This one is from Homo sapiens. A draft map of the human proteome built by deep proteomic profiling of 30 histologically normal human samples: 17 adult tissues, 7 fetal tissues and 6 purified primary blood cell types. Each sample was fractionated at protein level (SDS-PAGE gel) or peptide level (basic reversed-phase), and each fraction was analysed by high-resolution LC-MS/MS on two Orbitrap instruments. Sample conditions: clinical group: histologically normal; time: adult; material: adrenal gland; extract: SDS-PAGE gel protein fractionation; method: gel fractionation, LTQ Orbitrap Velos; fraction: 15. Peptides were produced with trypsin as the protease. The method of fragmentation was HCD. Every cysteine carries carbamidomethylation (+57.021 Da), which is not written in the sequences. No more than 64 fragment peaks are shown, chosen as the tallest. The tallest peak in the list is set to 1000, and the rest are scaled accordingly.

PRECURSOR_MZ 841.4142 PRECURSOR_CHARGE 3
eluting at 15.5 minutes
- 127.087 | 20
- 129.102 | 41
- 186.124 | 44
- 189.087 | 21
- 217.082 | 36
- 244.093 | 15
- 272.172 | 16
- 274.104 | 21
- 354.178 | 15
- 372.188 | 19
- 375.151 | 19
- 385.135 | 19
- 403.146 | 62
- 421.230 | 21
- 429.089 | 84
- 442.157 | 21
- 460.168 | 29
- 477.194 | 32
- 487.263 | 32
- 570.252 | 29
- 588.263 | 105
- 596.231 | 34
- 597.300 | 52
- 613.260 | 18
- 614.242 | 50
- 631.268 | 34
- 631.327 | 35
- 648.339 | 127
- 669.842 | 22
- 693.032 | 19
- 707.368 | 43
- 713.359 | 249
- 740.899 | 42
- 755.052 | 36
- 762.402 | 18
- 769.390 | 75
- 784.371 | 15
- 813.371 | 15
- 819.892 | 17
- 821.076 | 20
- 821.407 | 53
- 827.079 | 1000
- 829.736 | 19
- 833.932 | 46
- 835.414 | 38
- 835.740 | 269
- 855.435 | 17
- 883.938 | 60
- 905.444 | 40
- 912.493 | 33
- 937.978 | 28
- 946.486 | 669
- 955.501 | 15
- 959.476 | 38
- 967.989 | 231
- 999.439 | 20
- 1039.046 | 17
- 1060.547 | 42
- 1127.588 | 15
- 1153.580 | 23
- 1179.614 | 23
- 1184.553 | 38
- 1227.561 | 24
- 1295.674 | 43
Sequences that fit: {"SEGEGK(+43.01)PQGEGKPASQAKPESQPR": 0.50, "SEGEGKPQGEGK(+43.01)PASQAKPESQPR": 0.45}
Source protein: Transcription elongation factor A protein-like 3 (TCEAL3, Q969E4)
Taxon: Homo sapiens
Measured neutral mass: 2521.221 Da
Assigned peaks, taking the likeliest candidate: y18++ = 946.486, precursor-NH3+++ = 835.740, y6 = 713.359, y12++ = 648.339, y22+++ = 769.390, b4 = 403.146, internal-PQGEGK = 597.300, b6-NH3 = 614.242, y16++ = 833.932, internal-GK = 186.124, y12 = 1295.674, y14++ = 740.899, y20++ = 1060.547, b18++ = 905.444, precursor-H2O+++ = 835.414, b2 = 217.082, b6 = 631.268, y8 = 912.493, y4 = 487.263, b5 = 460.168, y18-NH3++ = 937.978, b12 = 1227.561, y22++ = 1153.580, b5-H2O = 442.157, y7++ = 421.230, a2 = 189.087, b3 = 274.104, b4-H2O = 385.135, internal-GEGK = 372.188, a4 = 375.151, b6-H2O = 613.260, y2 = 272.172, y10 = 1127.588, internal-GEG = 244.093